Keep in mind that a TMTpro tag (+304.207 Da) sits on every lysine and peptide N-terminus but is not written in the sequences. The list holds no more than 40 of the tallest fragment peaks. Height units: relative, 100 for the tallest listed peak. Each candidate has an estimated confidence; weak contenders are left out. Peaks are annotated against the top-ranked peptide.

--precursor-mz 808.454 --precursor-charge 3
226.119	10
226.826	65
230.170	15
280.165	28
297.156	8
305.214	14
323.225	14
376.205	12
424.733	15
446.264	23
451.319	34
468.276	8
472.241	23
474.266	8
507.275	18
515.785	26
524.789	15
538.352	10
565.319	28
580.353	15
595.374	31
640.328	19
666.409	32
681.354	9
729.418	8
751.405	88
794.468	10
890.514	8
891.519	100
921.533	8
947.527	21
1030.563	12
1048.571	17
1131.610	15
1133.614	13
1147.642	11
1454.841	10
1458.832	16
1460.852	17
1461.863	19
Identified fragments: y(1) at 451.319, y(2) at 538.352, y(3) at 595.374, y(4) at 666.409, y(5) at 794.468, y(6) at 891.519, y(6)^2 at 446.264, b(4) at 751.405, b(6) at 947.527, b(7) at 1048.571, b(8) at 1147.642, y(12)-H2O at 1458.832, b(7)-H2O at 1030.563, internal PQ at 226.119, internal PQA at 297.156, whole tag at 305.214
Possible sequences:
* FQGNPVTVANSIPQAGSK | 99%
Modified residues: only the fixed ones | Molecular formula: C95[13C]14H177N25[15N]4O32 | Share of listed intensity explained: 51% | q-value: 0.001 | Cleavage: one end was not made by the enzyme

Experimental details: The sample was digested using trypsin. The measurements were made on Orbitrap Fusion Lumos.